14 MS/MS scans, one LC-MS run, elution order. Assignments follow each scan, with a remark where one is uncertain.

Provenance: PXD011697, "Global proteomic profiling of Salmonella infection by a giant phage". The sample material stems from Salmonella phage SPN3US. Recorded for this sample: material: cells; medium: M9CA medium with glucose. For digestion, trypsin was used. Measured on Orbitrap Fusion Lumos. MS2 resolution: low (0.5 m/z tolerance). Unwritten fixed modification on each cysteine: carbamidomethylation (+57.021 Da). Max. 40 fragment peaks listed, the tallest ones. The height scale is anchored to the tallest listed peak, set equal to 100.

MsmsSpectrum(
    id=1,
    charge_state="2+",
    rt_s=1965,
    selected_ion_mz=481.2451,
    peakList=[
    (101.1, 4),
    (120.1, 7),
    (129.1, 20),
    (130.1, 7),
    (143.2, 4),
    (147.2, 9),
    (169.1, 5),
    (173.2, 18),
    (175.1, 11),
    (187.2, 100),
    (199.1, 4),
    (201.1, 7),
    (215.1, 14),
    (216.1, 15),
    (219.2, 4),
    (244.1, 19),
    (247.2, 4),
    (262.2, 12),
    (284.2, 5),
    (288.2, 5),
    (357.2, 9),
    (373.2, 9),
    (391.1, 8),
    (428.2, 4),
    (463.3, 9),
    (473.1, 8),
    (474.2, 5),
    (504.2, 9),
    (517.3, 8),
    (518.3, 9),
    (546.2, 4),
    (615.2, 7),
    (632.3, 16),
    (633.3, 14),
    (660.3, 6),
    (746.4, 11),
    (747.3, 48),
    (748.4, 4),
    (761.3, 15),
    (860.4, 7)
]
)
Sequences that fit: {"TLDQLEDK": "almost certain"}
Theoretical neutral mass: 960.4764 Da
Residues the ladder does not order: none
Peaks accounted for: 129.1 [y1-H2O], 147.2 [y1], 187.2 [a2], 215.1 [b2], 244.1 [y2-H2O], 262.2 [y2], 373.2 [y3-H2O], 391.1 [y3], 504.2 [y4], 615.2 [y5-NH3], 632.3 [y5], 747.3 [y6], 748.4 [y6 isotope], 860.4 [y7]

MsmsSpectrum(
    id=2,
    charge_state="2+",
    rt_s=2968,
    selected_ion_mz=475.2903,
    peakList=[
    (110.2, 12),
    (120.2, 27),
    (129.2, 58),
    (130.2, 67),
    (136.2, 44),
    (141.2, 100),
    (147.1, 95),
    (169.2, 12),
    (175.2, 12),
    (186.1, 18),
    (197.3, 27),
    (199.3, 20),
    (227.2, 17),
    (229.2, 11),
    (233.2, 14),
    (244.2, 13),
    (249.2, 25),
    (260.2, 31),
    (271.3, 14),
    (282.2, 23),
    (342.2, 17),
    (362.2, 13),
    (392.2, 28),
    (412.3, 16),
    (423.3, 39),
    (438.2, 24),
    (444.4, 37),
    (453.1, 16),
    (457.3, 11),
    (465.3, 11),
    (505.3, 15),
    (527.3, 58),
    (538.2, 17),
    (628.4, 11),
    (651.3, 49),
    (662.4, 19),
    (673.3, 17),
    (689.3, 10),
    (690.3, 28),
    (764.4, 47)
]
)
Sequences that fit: unknown

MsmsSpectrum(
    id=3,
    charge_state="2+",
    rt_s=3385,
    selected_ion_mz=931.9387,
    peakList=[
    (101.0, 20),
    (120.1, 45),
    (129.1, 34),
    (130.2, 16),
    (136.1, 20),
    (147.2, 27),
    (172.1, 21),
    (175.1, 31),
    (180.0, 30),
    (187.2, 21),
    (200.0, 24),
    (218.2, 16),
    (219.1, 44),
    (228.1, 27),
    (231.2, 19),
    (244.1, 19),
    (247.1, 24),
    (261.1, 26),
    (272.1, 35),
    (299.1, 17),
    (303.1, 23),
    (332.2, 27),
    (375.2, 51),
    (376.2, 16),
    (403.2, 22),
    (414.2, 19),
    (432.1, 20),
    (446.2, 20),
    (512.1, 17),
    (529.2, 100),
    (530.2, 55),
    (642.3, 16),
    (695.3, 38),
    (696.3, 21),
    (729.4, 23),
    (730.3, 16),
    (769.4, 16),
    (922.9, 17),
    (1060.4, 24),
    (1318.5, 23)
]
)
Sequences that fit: unknown

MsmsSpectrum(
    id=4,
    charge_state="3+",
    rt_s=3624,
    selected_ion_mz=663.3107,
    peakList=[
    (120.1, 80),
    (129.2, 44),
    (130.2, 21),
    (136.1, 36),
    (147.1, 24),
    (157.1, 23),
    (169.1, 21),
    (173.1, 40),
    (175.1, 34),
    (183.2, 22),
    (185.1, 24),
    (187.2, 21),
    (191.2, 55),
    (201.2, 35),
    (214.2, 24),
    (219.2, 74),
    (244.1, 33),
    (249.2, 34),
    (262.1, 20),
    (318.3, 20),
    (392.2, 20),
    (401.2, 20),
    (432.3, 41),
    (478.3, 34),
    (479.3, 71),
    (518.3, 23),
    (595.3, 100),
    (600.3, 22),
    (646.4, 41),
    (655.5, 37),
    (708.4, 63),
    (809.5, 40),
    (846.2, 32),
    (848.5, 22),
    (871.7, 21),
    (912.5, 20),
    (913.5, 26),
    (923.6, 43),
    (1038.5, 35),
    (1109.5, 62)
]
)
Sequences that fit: no reliable match

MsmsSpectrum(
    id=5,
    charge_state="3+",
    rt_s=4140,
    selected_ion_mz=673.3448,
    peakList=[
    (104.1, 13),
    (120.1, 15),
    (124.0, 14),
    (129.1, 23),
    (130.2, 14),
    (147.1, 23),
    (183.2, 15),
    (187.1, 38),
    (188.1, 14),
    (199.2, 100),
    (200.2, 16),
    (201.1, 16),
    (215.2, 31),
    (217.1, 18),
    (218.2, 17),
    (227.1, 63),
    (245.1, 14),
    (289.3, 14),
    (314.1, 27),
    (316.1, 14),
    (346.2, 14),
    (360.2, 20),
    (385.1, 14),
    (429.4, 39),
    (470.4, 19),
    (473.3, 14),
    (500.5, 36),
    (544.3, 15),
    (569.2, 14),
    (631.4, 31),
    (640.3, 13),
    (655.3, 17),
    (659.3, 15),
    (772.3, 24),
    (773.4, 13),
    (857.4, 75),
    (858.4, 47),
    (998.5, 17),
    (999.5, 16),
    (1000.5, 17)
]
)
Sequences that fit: unassigned

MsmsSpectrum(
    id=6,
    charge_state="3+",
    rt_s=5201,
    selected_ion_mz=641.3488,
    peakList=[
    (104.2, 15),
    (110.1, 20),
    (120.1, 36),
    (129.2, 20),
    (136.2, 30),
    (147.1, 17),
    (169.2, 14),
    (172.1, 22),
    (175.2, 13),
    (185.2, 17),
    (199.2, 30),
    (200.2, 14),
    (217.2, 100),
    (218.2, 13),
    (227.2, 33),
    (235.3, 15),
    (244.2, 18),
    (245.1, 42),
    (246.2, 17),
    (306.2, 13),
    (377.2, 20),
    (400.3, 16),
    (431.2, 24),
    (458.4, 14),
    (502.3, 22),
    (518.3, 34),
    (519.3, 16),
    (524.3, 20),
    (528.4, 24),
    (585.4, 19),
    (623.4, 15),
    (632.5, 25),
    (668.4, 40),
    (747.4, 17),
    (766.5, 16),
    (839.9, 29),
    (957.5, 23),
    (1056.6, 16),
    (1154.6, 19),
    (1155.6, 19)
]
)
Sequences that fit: {"MLFPAHAPFYTTSLVVK": "more likely than not"}
Peaks accounted for: 104.2 [immonium M], 110.1 [immonium H], 120.1 [immonium F], 129.2 [y1-H2O], 136.2 [immonium Y], 147.1 [y1], 217.2 [a2], 227.2 [b2-H2O], 245.1 [b2], 458.4 [y4], 528.4 [y5-NH3], 747.4 [y7], 839.9 [y15 2+], 1154.6 [y10]

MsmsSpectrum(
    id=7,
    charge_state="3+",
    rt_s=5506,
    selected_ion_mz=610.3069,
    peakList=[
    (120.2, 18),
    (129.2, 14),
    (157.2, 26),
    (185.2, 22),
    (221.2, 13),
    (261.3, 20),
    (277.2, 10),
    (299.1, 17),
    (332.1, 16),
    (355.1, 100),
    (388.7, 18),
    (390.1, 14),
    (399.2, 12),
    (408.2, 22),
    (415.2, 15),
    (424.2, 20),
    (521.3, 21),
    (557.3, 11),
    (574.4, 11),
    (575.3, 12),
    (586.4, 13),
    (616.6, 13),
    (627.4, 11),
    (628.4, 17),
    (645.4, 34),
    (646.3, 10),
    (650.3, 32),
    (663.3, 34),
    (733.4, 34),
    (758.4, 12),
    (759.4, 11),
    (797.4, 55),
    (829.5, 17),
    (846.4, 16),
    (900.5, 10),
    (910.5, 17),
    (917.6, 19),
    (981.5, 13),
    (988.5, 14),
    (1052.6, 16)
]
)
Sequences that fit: unknown

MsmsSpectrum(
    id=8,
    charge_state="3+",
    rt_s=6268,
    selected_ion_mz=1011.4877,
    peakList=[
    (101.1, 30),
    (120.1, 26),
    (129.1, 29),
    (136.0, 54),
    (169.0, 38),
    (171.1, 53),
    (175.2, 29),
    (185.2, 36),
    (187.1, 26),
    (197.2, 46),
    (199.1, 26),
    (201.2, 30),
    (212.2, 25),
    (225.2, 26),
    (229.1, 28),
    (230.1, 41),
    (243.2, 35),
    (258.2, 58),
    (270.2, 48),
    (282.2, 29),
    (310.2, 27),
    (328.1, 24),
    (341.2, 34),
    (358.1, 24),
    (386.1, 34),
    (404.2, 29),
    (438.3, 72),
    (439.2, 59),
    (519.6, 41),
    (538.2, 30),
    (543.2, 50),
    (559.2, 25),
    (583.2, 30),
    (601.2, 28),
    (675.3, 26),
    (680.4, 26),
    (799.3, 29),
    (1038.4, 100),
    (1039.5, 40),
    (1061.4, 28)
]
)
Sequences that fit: not identified

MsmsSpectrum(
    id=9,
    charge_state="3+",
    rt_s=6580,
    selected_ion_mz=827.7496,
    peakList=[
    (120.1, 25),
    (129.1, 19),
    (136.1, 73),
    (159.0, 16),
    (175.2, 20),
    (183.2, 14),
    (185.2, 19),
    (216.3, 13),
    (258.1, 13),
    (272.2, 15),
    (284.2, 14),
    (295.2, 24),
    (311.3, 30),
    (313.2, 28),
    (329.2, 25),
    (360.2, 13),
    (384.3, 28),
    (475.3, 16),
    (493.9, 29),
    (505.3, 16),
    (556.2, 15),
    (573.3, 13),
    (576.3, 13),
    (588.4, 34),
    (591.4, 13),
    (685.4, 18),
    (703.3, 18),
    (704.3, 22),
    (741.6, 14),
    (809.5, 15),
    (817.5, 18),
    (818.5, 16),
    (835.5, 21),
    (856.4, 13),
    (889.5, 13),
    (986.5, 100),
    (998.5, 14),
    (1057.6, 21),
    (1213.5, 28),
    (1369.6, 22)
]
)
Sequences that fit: unknown

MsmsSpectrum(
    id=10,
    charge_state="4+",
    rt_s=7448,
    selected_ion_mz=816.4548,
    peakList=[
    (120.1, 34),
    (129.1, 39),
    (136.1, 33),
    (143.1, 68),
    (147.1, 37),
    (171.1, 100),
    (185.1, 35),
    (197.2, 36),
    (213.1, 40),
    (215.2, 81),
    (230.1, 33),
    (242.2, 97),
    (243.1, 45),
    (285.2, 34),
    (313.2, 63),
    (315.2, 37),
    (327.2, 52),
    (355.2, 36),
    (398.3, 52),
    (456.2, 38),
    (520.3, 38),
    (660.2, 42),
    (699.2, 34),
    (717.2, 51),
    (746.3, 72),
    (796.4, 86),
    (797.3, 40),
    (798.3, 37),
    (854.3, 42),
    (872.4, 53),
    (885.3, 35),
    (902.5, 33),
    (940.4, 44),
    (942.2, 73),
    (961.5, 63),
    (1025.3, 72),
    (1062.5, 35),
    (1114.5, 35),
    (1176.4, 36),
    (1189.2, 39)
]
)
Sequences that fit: no confident match

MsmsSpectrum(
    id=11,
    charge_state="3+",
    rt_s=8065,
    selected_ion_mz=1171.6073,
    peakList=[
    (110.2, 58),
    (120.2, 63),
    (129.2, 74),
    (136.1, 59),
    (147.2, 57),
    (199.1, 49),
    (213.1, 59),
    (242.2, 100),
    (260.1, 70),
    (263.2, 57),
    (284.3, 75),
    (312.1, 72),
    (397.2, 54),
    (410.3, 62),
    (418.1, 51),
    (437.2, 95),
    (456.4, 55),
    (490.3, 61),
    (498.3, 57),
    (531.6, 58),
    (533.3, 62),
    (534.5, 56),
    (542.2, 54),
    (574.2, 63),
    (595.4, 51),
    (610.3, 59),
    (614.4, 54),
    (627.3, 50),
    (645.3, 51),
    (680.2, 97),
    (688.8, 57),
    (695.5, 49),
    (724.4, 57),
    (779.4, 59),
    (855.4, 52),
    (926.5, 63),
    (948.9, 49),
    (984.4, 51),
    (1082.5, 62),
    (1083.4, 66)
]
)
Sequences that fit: unassigned

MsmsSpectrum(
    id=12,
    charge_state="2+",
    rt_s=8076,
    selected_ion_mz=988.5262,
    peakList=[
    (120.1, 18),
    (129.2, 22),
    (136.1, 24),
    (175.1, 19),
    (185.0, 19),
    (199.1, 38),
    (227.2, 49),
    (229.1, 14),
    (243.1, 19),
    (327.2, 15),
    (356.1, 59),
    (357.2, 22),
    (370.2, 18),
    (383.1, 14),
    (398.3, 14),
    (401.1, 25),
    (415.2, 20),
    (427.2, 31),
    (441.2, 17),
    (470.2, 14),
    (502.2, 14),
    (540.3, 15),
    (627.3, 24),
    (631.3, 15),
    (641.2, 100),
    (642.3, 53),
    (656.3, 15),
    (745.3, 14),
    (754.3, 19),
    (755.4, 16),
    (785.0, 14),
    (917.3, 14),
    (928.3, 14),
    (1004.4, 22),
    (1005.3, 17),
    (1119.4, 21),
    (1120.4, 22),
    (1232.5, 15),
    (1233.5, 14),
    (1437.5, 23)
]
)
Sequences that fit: not identified

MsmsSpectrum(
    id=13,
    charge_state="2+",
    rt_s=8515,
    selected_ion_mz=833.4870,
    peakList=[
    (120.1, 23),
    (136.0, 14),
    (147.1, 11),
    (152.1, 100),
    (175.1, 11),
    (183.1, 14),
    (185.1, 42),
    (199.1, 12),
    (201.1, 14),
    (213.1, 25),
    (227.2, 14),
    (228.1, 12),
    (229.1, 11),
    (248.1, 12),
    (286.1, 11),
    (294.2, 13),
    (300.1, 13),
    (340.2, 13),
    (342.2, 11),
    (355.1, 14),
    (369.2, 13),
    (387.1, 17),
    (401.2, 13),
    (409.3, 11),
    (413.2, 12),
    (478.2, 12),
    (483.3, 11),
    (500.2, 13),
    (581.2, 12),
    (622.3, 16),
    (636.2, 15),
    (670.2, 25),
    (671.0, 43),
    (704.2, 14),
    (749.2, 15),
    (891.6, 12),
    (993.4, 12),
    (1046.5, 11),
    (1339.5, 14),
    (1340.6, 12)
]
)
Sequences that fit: no peptide assigned

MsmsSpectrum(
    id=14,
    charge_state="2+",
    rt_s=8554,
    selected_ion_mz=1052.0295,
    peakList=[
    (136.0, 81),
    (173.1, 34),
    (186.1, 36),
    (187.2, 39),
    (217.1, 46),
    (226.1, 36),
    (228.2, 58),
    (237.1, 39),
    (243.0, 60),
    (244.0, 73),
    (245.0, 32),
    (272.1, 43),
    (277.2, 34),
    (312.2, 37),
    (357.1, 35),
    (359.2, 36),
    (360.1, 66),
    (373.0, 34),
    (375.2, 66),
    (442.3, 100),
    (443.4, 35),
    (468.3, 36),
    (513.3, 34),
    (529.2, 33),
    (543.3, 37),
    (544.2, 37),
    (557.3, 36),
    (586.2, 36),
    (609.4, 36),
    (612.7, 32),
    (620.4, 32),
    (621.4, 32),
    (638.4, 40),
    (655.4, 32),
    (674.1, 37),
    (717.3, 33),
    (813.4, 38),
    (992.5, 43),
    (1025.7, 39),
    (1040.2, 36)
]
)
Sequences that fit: none found